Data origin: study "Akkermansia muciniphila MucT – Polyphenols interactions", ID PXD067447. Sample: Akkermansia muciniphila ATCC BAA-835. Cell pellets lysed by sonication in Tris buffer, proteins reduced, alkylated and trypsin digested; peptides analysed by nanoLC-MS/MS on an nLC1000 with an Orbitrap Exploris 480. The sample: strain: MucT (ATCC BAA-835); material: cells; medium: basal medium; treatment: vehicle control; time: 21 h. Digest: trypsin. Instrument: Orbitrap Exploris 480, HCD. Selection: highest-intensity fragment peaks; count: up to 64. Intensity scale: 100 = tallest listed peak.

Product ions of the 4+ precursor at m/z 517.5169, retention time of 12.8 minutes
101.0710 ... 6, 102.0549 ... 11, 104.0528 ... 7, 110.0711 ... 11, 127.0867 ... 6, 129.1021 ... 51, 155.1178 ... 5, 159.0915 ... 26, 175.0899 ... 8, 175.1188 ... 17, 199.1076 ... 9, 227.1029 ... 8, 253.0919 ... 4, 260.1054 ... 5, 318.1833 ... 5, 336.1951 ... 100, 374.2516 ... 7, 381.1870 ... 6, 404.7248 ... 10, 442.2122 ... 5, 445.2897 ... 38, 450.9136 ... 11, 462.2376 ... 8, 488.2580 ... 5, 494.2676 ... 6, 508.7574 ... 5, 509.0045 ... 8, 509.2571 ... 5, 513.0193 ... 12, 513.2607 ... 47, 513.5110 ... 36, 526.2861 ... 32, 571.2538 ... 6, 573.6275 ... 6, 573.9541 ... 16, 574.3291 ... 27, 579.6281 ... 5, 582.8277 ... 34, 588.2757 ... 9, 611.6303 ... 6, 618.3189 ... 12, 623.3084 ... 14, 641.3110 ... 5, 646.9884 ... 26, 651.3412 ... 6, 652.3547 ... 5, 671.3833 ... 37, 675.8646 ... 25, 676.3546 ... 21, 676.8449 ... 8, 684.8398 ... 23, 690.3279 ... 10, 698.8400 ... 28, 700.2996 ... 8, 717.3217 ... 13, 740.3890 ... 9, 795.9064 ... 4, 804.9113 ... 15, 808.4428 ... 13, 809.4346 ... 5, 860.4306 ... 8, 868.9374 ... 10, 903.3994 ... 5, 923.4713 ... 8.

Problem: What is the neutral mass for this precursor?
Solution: The neutral mass is 2066.038 Da, from (m/z − 1.00728) × 4.

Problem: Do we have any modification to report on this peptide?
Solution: No modification to report.

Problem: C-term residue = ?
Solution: Arginine (R)

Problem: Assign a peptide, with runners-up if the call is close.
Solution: KAMQEEWLKDHPEAAKR - 99%

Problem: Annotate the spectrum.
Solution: y1 (175.1188); y3 (374.2516); y4 (445.2897); y5 (574.3291); y6 (671.3833); y6^2 (336.1951); y7 (808.4428); y7^2 (404.7248); y8 (923.4713); y8^2 (462.2376); y9^2 (526.2861); y10^2 (582.8277); y11^2 (675.8646); y11^3 (450.9136); y12^2 (740.3890); y13^2 (804.9113); y14^2 (868.9374); y14^3 (579.6281); y15^3 (623.3084); y16^3 (646.9884); b5 (588.2757); b6 (717.3217); b7 (903.3994); b11^2 (698.8400); y13-H2O^2 (795.9064); y14-NH3^2 (860.4306); b4-NH3 (442.2122); b5-NH3 (571.2538); b6-NH3 (700.2996); b11-NH3^2 (690.3279); precursor-NH3^4 (513.2607); internal PE-CO (199.1076); internal PE (227.1029); internal DH (253.0919); internal MQ (260.1054); internal KDH (381.1870); Imm-Q (101.0710); Imm-E (102.0549); Imm-M (104.0528); Imm-H (110.0711); Imm-W (159.0915); precursor-NH3^4 13C (513.5110)

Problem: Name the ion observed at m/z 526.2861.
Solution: m/z 526.2861 is labelled y9^2, which refers to the last 9 residues (KDHPEAAKR), charge 2+.